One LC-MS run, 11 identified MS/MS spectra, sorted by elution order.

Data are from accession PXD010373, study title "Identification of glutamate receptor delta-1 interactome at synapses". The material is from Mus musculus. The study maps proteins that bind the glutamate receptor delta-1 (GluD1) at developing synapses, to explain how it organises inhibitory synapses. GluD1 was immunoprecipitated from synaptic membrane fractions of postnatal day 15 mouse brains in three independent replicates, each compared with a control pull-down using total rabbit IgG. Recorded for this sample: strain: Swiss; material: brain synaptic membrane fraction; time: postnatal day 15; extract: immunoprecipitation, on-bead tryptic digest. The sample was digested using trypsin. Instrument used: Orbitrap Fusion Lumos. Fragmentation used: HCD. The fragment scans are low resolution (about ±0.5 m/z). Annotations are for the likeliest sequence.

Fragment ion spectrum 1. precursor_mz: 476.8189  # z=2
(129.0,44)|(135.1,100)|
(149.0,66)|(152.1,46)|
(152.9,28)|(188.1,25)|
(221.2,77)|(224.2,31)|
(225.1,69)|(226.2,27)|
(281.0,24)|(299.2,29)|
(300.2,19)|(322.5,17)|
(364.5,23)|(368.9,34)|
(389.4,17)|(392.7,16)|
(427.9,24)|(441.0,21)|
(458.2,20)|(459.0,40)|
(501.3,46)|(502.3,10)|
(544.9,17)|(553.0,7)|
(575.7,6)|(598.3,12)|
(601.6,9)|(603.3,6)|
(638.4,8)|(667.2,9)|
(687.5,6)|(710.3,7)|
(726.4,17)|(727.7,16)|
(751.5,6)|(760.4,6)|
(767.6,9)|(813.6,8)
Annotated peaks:
* 364.5 = y6++
* 389.4 = y3
Peptide: KPPKINKK, 0.90
Molecular formula: C44H81N13O10
Bond coverage: 2 of 7
Species: Mus musculus
Residues whose order the peaks leave open: K1-P2, P3-I5, N6-K8

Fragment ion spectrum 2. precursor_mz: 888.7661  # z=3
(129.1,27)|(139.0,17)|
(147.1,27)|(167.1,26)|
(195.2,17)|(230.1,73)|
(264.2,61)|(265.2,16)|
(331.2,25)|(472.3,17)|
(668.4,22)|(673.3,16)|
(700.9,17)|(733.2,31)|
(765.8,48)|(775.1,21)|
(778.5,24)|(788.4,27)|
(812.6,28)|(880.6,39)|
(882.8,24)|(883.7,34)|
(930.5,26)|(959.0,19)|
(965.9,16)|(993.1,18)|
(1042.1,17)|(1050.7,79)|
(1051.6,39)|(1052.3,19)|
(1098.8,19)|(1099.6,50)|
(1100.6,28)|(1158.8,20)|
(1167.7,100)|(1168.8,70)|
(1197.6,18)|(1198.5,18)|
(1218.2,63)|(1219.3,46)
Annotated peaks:
* 129.1 = y1-H2O
* 147.1 = y1
* 230.1 = b2
* 331.2 = b3
* 668.4 = y11++
* 812.6 = y21+++
* 959.0 = b17++
* 1167.7 = y20++
* 1218.2 = y21++
Peptide: TQTPSETRDISISEEEIKESQEK, 0.90
Molecular formula: C109H182N30O47
Bond coverage: 5 of 22
Species: Mus musculus
Residues whose order the peaks leave open: T1-Q2, P4-I12, S13-I17, K18-E22

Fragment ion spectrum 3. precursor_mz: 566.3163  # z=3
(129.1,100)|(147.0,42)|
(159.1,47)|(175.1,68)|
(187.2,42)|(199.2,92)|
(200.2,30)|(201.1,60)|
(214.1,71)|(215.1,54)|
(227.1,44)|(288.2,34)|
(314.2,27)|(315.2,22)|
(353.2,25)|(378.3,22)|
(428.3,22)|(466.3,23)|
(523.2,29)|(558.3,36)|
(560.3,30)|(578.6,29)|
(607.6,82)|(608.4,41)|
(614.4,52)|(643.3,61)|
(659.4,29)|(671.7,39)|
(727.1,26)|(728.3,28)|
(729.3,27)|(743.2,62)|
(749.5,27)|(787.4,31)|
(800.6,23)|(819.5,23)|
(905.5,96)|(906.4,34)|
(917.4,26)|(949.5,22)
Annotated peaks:
* 175.1 = y1
* 214.1 = a2
* 288.2 = y2
* 523.2 = b5-H2O
* 560.3 = precursor-H2O+++
* 578.6 = y9++
* 614.4 = y10++
* 659.4 = y5
* 671.7 = y11++
* 728.3 = y12++
* 787.4 = y6
Peptide: QLLDAQLQQNKELR, 0.99
Molecular formula: C72H125N23O24
Bond coverage: 8 of 13
Species: Mus musculus
Residues whose order the peaks leave open: Q1-L2, Q6-Q8, N10-E12

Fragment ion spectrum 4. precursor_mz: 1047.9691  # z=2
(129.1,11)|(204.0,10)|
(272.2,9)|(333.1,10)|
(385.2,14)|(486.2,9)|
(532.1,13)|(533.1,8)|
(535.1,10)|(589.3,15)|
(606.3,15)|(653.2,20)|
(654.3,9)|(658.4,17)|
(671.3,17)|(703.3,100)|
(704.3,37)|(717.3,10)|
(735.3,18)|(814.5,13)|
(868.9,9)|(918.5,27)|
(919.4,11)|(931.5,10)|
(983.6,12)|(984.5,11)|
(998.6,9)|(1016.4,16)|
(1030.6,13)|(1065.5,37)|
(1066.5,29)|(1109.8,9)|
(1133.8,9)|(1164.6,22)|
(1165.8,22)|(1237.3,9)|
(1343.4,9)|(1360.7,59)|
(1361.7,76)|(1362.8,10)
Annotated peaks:
* 129.1 = y1-H2O
* 385.2 = b4-H2O
* 532.1 = b5-H2O
* 589.3 = b6-H2O or y6-NH3
* 606.3 = y6
* 703.3 = y7
* 704.3 = y7 isotope
* 717.3 = b7-H2O
* 735.3 = b7
* 918.5 = y9
* 919.4 = y9 isotope
* 931.5 = b9
* 983.6 = y19++
* 1030.6 = b10
* 1065.5 = y10
* 1066.5 = y10 isotope
* 1164.6 = y11
* 1360.7 = y13
Peptide: EASDM(ox)GQPVVFSQPGSDEAK, 0.90
Molecular formula: C87H135N23O35S
Bond coverage: 7 of 19
Species: Mus musculus
Residues whose order the peaks leave open: A2-Q7, P8-V9, S12-Q13, G15-K20

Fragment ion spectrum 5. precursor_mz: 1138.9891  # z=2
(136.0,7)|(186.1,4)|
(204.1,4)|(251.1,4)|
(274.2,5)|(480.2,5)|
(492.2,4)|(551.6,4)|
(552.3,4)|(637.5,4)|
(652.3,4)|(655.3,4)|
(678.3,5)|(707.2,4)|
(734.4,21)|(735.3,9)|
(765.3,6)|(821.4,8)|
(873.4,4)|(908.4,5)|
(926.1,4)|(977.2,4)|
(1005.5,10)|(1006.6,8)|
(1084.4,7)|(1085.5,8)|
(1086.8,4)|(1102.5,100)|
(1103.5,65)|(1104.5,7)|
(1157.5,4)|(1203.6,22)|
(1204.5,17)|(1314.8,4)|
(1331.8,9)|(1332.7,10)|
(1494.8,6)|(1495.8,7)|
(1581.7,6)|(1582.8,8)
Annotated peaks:
* 136.0 = immonium Y
* 492.2 = b5-H2O
* 678.3 = b6-H2O
* 734.4 = y7
* 735.3 = y7 isotope
* 765.3 = b7-H2O
* 821.4 = y8
* 908.4 = y9
* 1005.5 = y10
* 1006.6 = y10 isotope
* 1084.4 = y11-H2O
* 1085.5 = y11-NH3
* 1102.5 = y11
* 1103.5 = y11 isotope
* 1157.5 = b10-H2O
* 1203.6 = y12
* 1204.5 = y12 isotope
* 1331.8 = y13
* 1494.8 = y14
* 1495.8 = y14 isotope
* 1581.7 = y15
Peptide: GSDYSWSYQTPPSSPSSSNSR, 0.99
Molecular formula: C96H137N27O38
Bond coverage: 9 of 20
Species: Mus musculus
Residues whose order the peaks leave open: G1-W6, P15-R21

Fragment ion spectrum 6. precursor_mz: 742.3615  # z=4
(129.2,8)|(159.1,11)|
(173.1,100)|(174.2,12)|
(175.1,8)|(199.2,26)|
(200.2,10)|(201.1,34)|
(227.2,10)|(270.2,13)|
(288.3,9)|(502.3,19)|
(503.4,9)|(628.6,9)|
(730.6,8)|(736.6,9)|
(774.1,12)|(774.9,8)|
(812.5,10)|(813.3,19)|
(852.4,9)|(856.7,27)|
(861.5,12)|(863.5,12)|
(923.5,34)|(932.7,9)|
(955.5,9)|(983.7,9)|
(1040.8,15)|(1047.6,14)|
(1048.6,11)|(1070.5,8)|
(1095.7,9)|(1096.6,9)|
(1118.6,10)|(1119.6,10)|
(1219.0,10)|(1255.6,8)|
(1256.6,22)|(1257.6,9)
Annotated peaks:
* 173.1 = a2
* 175.1 = y1
* 201.1 = b2
* 270.2 = b3-H2O
* 288.3 = b3 or y2-H2O
* 502.3 = y4
* 628.6 = y11++
* 736.6 = y20+++
* 774.1 = y21+++
* 812.5 = y22+++
* 856.7 = b16++
* 861.5 = y7
* 863.5 = y16++
* 1047.6 = y9
* 1048.6 = y9 isotope
* 1118.6 = y10
* 1255.6 = y11
Peptide: SISLMDLQDTHAAQAEHASVMLDVPMR, 0.99
Molecular formula: C124H204N36O42S3
Bond coverage: 11 of 26
Species: Mus musculus
Residues whose order the peaks leave open: S1-I2, S3-M5, Q8-H11, A12-E16, S19-V20, M21-D23, V24-M26

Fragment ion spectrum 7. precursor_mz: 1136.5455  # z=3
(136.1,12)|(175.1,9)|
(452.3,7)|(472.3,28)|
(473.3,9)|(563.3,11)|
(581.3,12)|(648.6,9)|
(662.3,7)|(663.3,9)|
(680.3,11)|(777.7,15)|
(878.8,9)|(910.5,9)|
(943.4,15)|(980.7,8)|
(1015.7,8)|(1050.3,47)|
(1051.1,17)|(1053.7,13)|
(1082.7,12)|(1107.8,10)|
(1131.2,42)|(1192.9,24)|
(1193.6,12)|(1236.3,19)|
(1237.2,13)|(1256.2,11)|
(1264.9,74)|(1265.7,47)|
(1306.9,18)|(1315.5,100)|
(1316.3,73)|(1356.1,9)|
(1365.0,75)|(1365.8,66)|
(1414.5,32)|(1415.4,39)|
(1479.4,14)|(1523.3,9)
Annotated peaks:
* 136.1 = immonium Y
* 175.1 = y1
* 452.3 = b4
* 472.3 = y4
* 473.3 = y4 isotope
* 563.3 = b5-H2O
* 581.3 = b5
* 648.6 = y10++
* 662.3 = b6-H2O
* 663.3 = b6-NH3
* 680.3 = b6
* 777.7 = y12++
* 878.8 = y14++
* 910.5 = y24+++
* 943.4 = y25+++
* 1050.3 = y17++
* 1107.8 = y18++
* 1192.9 = y20++
* 1236.3 = y21++
* 1264.9 = y22++
* 1315.5 = y23++
* 1356.1 = y24-NH3++ or y24-H2O++
* 1365.0 = y24++
* 1414.5 = y25++
Peptide: YSNSEVVTGSGLDSQKSDEEYRELFDLALR, 0.90
Molecular formula: C146H227N39O55
Bond coverage: 14 of 29
Species: Mus musculus
Residues whose order the peaks leave open: Y1-S4, G11-L12, S14-K16, S17-D18, Y21-D26, L27-L29

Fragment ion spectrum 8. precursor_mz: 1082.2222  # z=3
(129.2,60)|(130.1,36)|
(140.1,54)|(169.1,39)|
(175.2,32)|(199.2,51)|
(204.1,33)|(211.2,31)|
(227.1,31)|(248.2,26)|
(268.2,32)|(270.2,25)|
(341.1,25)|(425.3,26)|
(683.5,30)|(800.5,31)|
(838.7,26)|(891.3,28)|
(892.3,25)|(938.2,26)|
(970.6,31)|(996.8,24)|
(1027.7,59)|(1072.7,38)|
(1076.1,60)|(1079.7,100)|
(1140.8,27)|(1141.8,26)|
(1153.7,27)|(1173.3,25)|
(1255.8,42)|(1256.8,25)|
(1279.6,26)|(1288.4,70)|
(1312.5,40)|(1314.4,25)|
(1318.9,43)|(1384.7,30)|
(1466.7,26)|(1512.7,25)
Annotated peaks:
* 175.2 = y1
* 211.2 = b2-NH3
* 248.2 = b5++
* 268.2 = b3-NH3
* 270.2 = y2-H2O
* 425.3 = y3
* 800.5 = y6
* 970.6 = y8
* 1027.7 = y9
* 1140.8 = y10
* 1255.8 = y11
* 1256.8 = y11 isotope
* 1384.7 = y12
* 1512.7 = y13
Peptide: VKGPIMSQYDNMTPAVQEDLGGIYVIHLR, 0.90
Molecular formula: C144H230N38O43S2
Bond coverage: 10 of 28
Species: Mus musculus
Residues whose order the peaks leave open: V1-I5, M6-V16, G22-I23, Y24-I26, H27-L28

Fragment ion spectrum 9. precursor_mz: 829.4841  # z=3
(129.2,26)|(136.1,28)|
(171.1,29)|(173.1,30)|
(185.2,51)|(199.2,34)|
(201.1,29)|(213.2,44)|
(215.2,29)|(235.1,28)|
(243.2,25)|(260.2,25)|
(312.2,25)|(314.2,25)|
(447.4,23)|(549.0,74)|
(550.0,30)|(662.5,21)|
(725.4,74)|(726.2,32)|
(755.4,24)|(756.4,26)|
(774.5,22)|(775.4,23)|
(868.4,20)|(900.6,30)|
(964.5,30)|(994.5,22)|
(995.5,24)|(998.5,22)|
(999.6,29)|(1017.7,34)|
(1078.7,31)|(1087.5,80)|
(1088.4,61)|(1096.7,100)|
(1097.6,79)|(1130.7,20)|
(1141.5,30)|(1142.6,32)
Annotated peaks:
* 185.2 = a2
* 213.2 = b2
* 314.2 = b3
* 549.0 = y10++
* 662.5 = y6
* 725.4 = y22+++
* 900.6 = y8
* 999.6 = y9
* 1087.5 = y22++
* 1096.7 = y10
* 1097.6 = y10 isotope
Peptide: VITPPTSIGLGVAAIPVTHSLSLSR, 0.90
Molecular formula: C112H192N30O33
Bond coverage: 6 of 24
Species: Mus musculus
Residues whose order the peaks leave open: V1-I2, P4-I15, T18-H19, S20-R25

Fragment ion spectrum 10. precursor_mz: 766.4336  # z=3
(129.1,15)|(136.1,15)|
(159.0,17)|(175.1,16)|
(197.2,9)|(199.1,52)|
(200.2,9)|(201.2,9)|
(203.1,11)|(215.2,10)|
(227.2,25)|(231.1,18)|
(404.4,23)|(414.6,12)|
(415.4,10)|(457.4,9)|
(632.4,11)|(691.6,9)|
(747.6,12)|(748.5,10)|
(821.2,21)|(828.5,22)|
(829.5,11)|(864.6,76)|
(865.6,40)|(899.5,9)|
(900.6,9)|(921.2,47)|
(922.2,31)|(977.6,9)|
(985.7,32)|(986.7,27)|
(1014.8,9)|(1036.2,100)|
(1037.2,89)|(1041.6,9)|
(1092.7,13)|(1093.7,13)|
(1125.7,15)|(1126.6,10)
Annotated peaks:
* 175.1 = y1
* 199.1 = a2
* 227.2 = b2
* 404.4 = y3
* 457.4 = b4
* 632.4 = y5
* 747.6 = y13++
* 821.2 = y14++
* 828.5 = y7
* 829.5 = y7 isotope
* 864.6 = y15++
* 899.5 = y8
* 921.2 = y16++
* 985.7 = y17++
* 1036.2 = y18++
* 1092.7 = y19++
* 1125.7 = y10
* 1126.6 = y10 isotope
Peptide: LLTELSFLRVPEAPVIDTQR, 0.99
Molecular formula: C104H173N27O31
Bond coverage: 13 of 19
Species: Mus musculus
Residues whose order the peaks leave open: L8-V10, P11-E12, P14-V15, I16-D17, T18-Q19

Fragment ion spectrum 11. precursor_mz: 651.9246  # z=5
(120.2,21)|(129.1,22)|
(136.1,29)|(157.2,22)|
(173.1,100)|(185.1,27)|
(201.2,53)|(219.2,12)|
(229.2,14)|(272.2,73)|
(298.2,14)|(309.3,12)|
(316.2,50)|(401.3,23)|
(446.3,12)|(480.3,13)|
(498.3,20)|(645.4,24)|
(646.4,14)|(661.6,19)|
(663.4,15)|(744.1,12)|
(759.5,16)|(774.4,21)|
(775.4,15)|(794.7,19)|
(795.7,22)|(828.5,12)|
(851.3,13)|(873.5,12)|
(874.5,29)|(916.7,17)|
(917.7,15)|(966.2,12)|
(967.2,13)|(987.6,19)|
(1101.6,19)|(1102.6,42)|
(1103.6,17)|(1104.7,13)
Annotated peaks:
* 120.2 = immonium F
* 129.1 = y1-H2O
* 136.1 = immonium Y
* 201.2 = b3++
* 401.3 = b3
* 480.3 = b4-H2O
* 498.3 = b4
* 645.4 = b5
* 661.6 = y11++
* 663.4 = b11++
* 774.4 = b6
* 794.7 = b13++ or b20+++
* 828.5 = y21+++
* 851.3 = b14++
* 873.5 = b7
* 916.7 = y15++
* 966.2 = y16++
* 1101.6 = b9
Peptide: ERDPFEVDLSHVYLAYTEESLRQSLMK, 0.90
Molecular formula: C144H223N37O47S
Bond coverage: 10 of 26
Species: Mus musculus
Residues whose order the peaks leave open: E1-D3, D8-L9, S10-H11, Y13-L14, A15-Y16, T17-K27